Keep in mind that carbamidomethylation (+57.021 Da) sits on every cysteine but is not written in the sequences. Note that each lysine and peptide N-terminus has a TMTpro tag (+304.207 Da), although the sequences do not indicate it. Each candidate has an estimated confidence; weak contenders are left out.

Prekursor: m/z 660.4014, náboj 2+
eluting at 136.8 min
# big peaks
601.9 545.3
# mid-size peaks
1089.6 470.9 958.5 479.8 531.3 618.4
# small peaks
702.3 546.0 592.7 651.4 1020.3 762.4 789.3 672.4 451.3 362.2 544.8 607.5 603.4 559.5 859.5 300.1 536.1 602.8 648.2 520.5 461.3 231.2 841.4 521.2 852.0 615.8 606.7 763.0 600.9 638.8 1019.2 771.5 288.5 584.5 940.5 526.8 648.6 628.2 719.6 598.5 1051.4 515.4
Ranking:
* LLSPGSVMLV - 0.99
Elemental formula: C54[13C]7H107N11[15N]2O16S
Monoisotopic mass: 1318.7855 Da
Precursor mass error: +2.1 ppm
Bond coverage: 5 of 9
Protein: Sepiapterin reductase (Spr, Q64105)
Location: 31-40
Taxon: Mus musculus
Observed mass: 1318.788 Da
Termini: one end was not made by the enzyme
Order not shown by the fragments: L1-L2, P4-S6, L9-V10
Annotation: 362.2: y3 +MLV, 702.3: y7, 789.3: y8 +S, 531.3: b2 +LL, 618.4: b3 +S, 859.5: b6 +PGS, 958.5: b7 +V, 1089.6: b8 +M, 651.4: p-H2O++

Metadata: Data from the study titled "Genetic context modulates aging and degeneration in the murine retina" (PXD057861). The origin of the sample is Mus musculus. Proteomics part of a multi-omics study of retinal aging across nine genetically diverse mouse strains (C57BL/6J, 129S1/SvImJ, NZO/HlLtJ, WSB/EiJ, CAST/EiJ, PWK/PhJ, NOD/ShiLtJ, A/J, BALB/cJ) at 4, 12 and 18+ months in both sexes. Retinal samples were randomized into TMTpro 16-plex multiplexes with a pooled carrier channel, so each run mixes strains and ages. Sample details: material: retina; mixed conditions: nine mouse strains at 4, 12 and 18 months, both sexes, plus pooled carrier channel. Enzymatic digestion was performed using trypsin. Mass spectrometer Orbitrap Eclipse, fragmentation CID. Fragments were measured at unit resolution, so match them within 0.5 m/z.